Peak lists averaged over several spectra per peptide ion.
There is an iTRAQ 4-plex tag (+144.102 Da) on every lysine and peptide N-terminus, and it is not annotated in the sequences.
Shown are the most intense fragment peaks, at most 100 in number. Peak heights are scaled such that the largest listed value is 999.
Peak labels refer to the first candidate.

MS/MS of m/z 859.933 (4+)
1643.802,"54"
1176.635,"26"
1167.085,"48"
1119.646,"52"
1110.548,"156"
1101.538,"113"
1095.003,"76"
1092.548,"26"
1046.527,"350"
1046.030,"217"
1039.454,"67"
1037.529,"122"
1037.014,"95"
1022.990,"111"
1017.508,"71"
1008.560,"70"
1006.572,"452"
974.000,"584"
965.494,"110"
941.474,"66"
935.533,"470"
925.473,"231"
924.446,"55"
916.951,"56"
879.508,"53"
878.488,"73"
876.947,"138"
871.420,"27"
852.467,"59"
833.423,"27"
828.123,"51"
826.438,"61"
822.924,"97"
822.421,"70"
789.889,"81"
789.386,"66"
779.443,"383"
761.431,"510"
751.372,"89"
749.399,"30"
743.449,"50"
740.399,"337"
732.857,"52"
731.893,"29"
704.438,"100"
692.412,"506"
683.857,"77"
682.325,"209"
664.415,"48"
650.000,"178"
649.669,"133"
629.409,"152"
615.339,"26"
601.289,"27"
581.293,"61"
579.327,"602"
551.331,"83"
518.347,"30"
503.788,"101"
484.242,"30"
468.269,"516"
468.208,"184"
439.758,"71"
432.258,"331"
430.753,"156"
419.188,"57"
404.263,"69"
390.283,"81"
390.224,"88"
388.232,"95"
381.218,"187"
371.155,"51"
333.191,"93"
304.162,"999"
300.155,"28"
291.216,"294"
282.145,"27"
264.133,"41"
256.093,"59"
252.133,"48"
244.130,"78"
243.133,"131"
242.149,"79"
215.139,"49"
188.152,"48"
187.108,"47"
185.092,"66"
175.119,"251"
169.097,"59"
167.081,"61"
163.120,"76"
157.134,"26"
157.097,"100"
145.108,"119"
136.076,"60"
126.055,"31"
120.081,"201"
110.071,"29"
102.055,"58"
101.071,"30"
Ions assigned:
* 101.07 = imm Q
* 102.06 = imm E
* 120.08 = imm F
* 145.11 = whole tag
* 157.10 = internal-VG
* 167.08 = internal-SP-H2O
* 169.10 = internal-SV-H2O
* 175.12 = y1
* 185.09 = internal-SP
* 187.11 = internal-SV
* 215.14 = internal-IE-CO
* 242.15 = internal-LQ
* 243.13 = internal-IE
* 244.13 = internal-SVG
* 264.13 = internal-SPP-H2O
* 282.15 = internal-SPP
* 300.16 = internal-IEG
* 304.16 = y2
* 333.19 = b2
* 371.16 = internal-EGSP
* 404.26 = a3
* 419.19 = y3
* 432.26 = b3
* 468.21 = internal-PPSAD
* 484.24 = internal-PSADL
* 551.33 = a4
* 579.33 = b4
* 581.29 = internal-PPSADL
* 601.29 = y5-H3PO4
* 664.42 = a5
* 682.33 = y18 3+
* 683.86 = y12-H3PO4 2+
* 692.41 = b5
* 732.86 = y12 2+
* 740.40 = y13-H3PO4 2+
* 761.43 = b6-H2O
* 779.44 = b6
* 789.39 = y13 2+
* 789.89 = y13 2+ isotope
* 833.42 = y15-H3PO4 2+
* 876.95 = y16-H3PO4 2+
* 925.47 = y17-H3PO4 2+
* 935.53 = b8
* 941.47 = y8-H3PO4
* 974.00 = y18-H3PO4 2+
* 1006.57 = b9
* 1017.51 = y19-H3PO4 2+
* 1022.99 = y18 2+
* 1039.45 = y8
* 1046.03 = y20-H3PO4 2+
* 1046.53 = y20-H3PO4 2+ isotope
* 1095.00 = y20 2+
* 1110.55 = y21-H3PO4 2+
* 1119.65 = b10
* 1167.09 = y22-H3PO4 2+
Leading candidate: STVFLSVGAIEGSPPSADLPSLQPSRS(ph)IDER - moderate, 65%; else STVFLSVGAIEGSPPSADLPSLQPS(ph)RSIDER - very weak, 30%
Localization is not certain.
Source protein: SH3 and multiple ankyrin repeat domains protein 3 (Shank3, Q4ACU6); Position in protein: 1027-1057; Protein's organism: Mus musculus

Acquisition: Taxon: Mus musculus. Fragmentation mode: HCD.